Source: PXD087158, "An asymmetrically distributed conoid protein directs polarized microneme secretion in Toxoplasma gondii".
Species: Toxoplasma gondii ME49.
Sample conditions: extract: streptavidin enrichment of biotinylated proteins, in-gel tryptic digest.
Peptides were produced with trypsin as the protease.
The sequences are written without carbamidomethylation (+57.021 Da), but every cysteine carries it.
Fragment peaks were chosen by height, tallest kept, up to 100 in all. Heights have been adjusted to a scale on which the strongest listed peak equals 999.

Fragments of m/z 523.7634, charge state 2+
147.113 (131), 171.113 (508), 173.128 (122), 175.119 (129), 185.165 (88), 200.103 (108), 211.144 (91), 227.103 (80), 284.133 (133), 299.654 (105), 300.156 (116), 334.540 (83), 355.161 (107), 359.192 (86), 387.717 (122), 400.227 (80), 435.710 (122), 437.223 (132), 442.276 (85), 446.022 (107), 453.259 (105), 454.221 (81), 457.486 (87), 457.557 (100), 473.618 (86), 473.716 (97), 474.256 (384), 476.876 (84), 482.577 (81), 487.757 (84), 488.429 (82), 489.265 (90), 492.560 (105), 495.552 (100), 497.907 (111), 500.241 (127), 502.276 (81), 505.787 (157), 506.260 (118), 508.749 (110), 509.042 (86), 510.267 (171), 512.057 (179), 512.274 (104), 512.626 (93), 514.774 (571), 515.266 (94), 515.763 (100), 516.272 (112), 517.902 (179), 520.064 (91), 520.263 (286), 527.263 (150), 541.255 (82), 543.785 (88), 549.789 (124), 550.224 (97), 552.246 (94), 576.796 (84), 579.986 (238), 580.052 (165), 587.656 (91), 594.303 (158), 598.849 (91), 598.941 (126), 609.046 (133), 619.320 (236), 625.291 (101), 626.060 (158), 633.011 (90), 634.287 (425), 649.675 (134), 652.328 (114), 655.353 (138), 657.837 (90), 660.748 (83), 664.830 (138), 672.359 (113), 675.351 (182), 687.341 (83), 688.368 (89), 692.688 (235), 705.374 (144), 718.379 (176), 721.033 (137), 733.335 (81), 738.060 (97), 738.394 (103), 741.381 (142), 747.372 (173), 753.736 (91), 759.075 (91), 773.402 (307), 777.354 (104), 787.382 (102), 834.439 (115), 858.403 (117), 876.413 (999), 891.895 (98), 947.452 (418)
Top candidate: VAEICPTEK
Probability correct: 99%
Other possibilities: none
Mods: only the fixed ones
Molecular formula: C44H75N11O16S
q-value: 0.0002
Order not fixed by the main ion series: P6-E8
Interpreted peaks: 147.113 -> y1, 474.256 -> y4, 634.287 -> y5, 747.372 -> y6, 876.413 -> y7, 947.452 -> y8, 171.113 -> b2, 300.156 -> b3, 359.192 -> y3-H2O, 858.403 -> y7-H2O